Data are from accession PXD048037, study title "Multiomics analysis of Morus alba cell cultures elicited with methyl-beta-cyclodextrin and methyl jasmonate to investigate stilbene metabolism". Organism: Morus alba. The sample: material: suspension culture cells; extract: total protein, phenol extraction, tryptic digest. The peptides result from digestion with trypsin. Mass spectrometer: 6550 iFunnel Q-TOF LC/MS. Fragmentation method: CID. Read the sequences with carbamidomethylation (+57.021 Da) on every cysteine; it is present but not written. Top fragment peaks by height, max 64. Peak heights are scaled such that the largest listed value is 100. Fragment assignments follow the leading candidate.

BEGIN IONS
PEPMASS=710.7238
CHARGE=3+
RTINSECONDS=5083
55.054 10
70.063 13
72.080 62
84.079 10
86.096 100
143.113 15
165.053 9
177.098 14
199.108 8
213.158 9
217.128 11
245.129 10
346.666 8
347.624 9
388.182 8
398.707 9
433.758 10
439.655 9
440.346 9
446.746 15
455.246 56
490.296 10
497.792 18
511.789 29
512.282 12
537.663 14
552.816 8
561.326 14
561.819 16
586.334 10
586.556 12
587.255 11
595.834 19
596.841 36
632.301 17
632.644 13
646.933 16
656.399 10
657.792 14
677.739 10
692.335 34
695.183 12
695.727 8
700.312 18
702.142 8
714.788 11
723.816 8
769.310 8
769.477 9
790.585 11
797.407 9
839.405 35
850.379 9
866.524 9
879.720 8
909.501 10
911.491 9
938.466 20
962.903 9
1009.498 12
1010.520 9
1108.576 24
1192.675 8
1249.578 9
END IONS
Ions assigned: no ion series assigned
Match: no reliable match